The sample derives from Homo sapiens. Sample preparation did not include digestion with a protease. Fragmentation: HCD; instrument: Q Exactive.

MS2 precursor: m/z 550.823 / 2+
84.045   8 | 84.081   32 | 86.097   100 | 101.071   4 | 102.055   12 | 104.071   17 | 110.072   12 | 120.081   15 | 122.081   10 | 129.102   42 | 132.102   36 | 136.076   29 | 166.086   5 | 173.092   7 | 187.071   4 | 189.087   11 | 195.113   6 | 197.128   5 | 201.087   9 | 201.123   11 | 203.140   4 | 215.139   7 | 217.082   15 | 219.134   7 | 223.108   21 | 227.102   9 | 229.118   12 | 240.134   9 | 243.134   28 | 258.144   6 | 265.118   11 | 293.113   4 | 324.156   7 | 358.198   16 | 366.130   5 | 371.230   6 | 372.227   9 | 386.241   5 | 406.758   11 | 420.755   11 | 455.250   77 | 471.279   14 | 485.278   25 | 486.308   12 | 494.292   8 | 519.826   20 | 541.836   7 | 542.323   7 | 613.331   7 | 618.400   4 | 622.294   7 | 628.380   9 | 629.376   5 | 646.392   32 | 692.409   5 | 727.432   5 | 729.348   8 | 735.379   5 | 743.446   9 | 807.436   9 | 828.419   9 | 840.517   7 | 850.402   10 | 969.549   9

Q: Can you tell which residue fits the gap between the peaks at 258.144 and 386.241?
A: For a gap of 128.097, the match is lysine (K), with residue mass 128.095.

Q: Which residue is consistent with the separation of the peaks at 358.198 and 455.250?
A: The peaks are 97.052 apart, matching proline (P) with residue mass 97.053.

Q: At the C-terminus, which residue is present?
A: Leucine or isoleucine, i.e. L/I.

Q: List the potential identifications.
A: KEKFIPPEL 99%

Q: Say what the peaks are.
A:
84.045 → immonium E-H2O
84.081 → immonium K-NH3
86.097 → immonium L/I
102.055 → immonium E
120.081 → immonium F
132.102 → y1
195.113 → internal-PP
227.102 → internal-PE
240.134 → b2-H2O
243.134 → y2-H2O
258.144 → b2
324.156 → internal-PPE
358.198 → y3
372.227 → b6++
386.241 → b3
420.755 → b7++
455.250 → y4
485.278 → b8++
486.308 → internal-KFIP
618.400 → a5
628.380 → b5-H2O
646.392 → b5
743.446 → b6
969.549 → b8

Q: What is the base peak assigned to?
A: The ion immonium L/I accounts for m/z 86.097: the immonium ion of leucine or isoleucine.

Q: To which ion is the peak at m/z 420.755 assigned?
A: m/z 420.755 represents b7++, namely the first 7 residues (KEKFIPP), charge 2+.

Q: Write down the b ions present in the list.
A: b2, b3, b5, b6, b7 and b8.